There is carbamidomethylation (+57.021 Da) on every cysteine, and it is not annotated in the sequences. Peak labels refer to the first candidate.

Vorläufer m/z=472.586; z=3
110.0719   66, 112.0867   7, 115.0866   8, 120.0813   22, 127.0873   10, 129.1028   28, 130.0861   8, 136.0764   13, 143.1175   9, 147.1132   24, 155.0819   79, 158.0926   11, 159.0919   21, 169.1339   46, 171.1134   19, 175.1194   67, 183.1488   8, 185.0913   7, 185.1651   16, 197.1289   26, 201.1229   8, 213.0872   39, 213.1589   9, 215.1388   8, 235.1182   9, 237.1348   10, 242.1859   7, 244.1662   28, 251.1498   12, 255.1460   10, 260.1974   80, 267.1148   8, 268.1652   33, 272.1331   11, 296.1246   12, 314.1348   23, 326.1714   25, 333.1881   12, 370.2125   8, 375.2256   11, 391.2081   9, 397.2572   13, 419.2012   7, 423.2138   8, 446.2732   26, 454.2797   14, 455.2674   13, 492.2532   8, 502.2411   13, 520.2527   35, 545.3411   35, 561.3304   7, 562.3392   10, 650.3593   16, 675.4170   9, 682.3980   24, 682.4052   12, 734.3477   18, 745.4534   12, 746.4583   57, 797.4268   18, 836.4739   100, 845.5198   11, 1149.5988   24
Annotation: 110.0719 [imm(H)]; 112.0867 [imm(R-NH3)]; 120.0813 [imm(F)]; 129.1028 [y1-H2O]; 130.0861 [y1-NH3]; 147.1132 [y1]; 159.0919 [imm(W)]; 242.1859 [y2-H2O]; 260.1974 [y2]; 272.1331 [b2]; 333.1881 [y8+++]; 391.2081 [a3]; 397.2572 [y3]; 419.2012 [b3]; 423.2138 [int WVH]; 502.2411 [b4-H2O]; 520.2527 [b4]; 682.4052 [y5]; 734.3477 [b6]; 797.4268 [y6]
Likeliest peptide: RDFTVDWVHLK, firm, 99%
PTMs: none; Theoretical neutral mass: 1414.7357 Da; Cleavages seen: 8 of 10; Organism: Streptomyces rimosus

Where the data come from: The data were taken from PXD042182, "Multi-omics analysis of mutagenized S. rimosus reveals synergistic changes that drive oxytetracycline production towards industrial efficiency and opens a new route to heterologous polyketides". Organism of origin: Streptomyces rimosus subsp. rimosus. Experimental condition: material: cells. Digestion of the proteins employed trypsin. Source instrument: Q Exactive HF. Fragments with a clear isotope pattern were recalculated as singly charged ions.